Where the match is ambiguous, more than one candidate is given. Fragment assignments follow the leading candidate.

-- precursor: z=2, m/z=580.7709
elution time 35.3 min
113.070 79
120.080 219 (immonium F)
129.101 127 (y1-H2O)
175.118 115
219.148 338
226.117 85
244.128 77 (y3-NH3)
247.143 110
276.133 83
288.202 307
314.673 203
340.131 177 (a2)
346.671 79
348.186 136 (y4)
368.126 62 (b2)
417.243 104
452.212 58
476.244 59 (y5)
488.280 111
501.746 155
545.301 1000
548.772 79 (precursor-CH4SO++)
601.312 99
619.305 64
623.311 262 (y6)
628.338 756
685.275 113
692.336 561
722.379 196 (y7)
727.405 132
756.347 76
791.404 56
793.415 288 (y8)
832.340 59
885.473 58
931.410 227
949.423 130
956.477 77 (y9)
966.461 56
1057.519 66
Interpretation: [Carbamidomethyl]-M[Oxidation]YAVFQSGGK
Match probability: 0.90
Runners-up: -
Elemental formula: C51H77N13O16S
Explained intensity: 25%
Bonds covered: 6 of 9
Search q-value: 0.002

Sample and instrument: Cleaved with trypsin. These are HCD spectra acquired on Orbitrap Fusion Lumos.